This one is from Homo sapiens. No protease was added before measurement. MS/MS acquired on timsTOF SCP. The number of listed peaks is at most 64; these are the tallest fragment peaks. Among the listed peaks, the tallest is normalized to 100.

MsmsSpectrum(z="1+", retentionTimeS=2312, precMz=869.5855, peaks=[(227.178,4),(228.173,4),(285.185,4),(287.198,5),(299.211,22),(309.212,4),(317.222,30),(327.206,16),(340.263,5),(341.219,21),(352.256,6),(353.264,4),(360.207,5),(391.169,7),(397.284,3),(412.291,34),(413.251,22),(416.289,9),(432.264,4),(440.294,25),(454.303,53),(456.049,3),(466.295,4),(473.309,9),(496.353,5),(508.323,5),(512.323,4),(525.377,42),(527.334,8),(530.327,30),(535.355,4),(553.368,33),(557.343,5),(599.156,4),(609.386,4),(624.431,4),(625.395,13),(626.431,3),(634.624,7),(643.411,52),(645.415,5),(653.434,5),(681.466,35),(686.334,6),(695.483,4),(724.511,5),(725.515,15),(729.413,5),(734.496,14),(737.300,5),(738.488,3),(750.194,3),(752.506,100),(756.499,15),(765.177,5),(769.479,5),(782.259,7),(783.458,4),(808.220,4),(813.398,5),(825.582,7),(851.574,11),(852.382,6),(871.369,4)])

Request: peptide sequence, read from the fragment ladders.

The uncharged mass of the precursor at m/z 869.5855 (1+) is 868.578 Da.

The y series goes from the C-terminus, and its starting value is water plus a proton (19.018):
y 317.222: +298.204 = a stretch of undetermined residues
y 416.289: +99.067 = V
y 473.309: +57.020 = G
y 530.327: +57.018 = G
y 643.411: +113.084 = L/I
y 756.499: +113.088 = L/I
From the last y ion to the intact peptide (MH+): 113.09 = L/I

b series, N-terminal residue first, counted from a proton (1.007):
b2 227.178: +226.171 = tentatively L/I + L/I
b3 340.263: +113.085 = L/I
b4 397.284: +57.021 = G
b5 454.303: +57.019 = G
b6 553.368: +99.065 = V
b7 681.466: +128.098 = K
b8 752.506: +71.040 = A
Spacing between the final b ion and MH+ minus water: 99.07 = V

Result: IILGGVKAV, 868.575 Da (calculated). Caveat: nothing in these steps tells L from I.

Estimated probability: 99%
Marked peaks: 227.178 is b2 | 228.173 is internal-VK | 299.211 is y3-H2O | 317.222 is y3 | 327.206 is internal-LGGV | 340.263 is b3 | 341.219 is internal-ILGG | 397.284 is b4 | 416.289 is y4 | 454.303 is b5 | 473.309 is y5 | 525.377 is a6 | 530.327 is y6 | 535.355 is b6-H2O | 553.368 is b6 | 643.411 is y7 | 681.466 is b7 | 724.511 is a8 | 734.496 is b8-H2O | 752.506 is b8 | 756.499 is y8 | 851.574 is precursor-H2O